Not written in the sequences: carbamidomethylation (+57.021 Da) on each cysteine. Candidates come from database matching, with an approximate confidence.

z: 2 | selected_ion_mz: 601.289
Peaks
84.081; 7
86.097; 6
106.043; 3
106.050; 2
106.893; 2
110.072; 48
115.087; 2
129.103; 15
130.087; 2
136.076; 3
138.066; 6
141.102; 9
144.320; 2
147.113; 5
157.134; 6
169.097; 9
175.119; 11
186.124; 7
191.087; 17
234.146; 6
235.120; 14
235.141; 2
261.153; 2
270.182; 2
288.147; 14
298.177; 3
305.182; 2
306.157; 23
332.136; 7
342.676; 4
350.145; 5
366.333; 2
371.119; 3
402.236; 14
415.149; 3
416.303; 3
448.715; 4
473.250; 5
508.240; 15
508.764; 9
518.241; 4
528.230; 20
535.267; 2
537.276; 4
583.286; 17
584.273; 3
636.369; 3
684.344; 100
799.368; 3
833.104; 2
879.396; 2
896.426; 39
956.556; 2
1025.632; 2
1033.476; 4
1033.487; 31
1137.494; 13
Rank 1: APHPDPNPSNR (0.99)
Modified residues: none
Chemical formula: C50H76N18O17
Calculated mass: 1200.5636 Da
Cleavages seen: 6 of 10
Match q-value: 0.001
Source protein: Trypsin (sprT1, A0ABY3YTA1)
Precursor neutral mass: 1200.563 Da
Stretches of unproven order: A1-P2, P6-N7, P8-N10
Ions assigned:
mz,ion
110.072,imm. H
141.102,a2+
169.097,b2+
175.119,y1+
235.120,int PH
288.147,b3-H2O+
306.157,b3+
342.676,y6++
350.145,int HPD
448.715,y8++
473.250,y4+
508.240,y9-H2O++
518.241,b5+
684.344,y6+
799.368,y7+
879.396,y8-NH3+
896.426,y8+
1033.476,y9+

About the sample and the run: Source species: Streptomyces rimosus subsp. rimosus. The sample: material: cells. The proteins had been digested by trypsin. Note that the instrument was Q Exactive HF. The software merged each recognised isotope cluster into one peak at charge 1.